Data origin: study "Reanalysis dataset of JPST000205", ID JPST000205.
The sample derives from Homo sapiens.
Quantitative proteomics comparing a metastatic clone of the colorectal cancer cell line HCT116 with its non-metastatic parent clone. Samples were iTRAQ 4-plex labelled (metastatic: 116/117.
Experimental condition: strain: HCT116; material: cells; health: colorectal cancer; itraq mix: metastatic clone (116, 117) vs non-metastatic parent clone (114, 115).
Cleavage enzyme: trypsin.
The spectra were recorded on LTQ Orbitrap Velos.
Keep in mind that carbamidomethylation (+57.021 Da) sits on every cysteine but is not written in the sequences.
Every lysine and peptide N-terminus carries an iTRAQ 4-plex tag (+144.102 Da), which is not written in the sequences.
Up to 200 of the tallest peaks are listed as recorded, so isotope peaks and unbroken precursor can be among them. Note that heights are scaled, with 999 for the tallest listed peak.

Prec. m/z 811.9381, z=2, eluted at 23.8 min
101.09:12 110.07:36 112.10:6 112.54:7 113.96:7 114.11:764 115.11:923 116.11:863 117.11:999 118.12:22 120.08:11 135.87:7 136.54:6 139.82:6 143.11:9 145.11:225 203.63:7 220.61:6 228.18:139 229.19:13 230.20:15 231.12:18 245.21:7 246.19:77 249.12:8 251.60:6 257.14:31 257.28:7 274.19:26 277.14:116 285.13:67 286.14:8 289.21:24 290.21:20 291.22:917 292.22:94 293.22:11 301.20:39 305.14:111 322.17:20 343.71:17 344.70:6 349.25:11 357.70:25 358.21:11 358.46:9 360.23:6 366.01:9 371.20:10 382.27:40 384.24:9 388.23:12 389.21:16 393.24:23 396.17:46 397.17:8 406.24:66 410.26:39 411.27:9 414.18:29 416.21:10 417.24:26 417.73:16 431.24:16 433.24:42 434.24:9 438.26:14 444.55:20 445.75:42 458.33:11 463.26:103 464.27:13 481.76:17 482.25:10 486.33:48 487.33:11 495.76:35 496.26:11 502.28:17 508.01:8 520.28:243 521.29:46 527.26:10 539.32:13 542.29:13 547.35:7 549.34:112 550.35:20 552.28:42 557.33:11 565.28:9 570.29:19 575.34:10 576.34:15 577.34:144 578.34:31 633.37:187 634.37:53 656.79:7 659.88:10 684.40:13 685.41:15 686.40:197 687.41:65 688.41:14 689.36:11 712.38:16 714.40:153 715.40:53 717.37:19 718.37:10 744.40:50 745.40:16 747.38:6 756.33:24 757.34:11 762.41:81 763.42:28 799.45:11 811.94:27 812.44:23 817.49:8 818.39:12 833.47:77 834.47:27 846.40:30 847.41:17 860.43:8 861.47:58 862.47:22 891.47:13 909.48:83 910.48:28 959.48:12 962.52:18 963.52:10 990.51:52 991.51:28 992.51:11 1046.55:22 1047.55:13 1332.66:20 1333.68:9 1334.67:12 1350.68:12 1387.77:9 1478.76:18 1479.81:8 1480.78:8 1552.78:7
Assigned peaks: 291.22 is y1 +K, 406.24 is y2 +D, 463.26 is y3 +G, 520.28 is y4 +G, 633.37 is y5 +L, 762.41 is y6 +E, 909.48 is y7 +F, 1046.55 is y8 +H, 659.88 is y9²⁺ +K, 305.14 is b1 +C, 577.34 is b2 +K, 714.40 is b3 +H, 861.47 is b4 +F, 990.51 is b5 +E, 495.76 is b5²⁺, 1332.66 is b9, 274.19 is y1-NH3, 388.23 is y2-H2O, 389.21 is y2-NH3, 502.28 is y4-H2O, 744.40 is y6-H2O, 891.47 is y7-H2O, 277.14 is a1, 549.34 is a2, 686.40 is a3, 833.47 is a4, 962.52 is a5, 811.94 is precursor²⁺, 257.14 is HF-CO internal, 285.13 is HF internal, 382.27 is KH-CO internal, 396.17 is HFE-H2O internal, 410.26 is KH internal, 414.18 is HFE internal, 527.26 is HFEL internal, 557.33 is KHF internal, 110.07 is Imm-H, 120.08 is Imm-F, 145.11 is tag ion, 114.11 is tag reporter, 115.11 is tag reporter, 116.11 is tag reporter, 117.11 is tag reporter, 118.12 is tag reporter M+1, 286.14 is HF internal M+1, 292.22 is y1 M+1, 293.22 is y1 M+2, 397.17 is HFE-H2O internal M+1, 411.27 is KH internal M+1, 464.27 is y3 M+1, 496.26 is b5²⁺ M+1, 521.29 is y4 M+1, 550.35 is a2 M+1, 578.34 is b2 M+1, 634.37 is y5 M+1, 687.41 is a3 M+1, 688.41 is a3 M+2, 715.40 is b3 M+1, 745.40 is y6-H2O M+1, 763.42 is y6 M+1, 812.44 is precursor²⁺ M+1, 834.47 is a4 M+1, 862.47 is b4 M+1, 910.48 is y7 M+1, 963.52 is a5 M+1, 991.51 is b5 M+1, 992.51 is b5 M+2, 1047.55 is y8 M+1, 1333.68 is b9 M+1, 1334.67 is b9 M+2
ID: CKHFELGGDK (prob. 0.99)
Modifications: only the fixed ones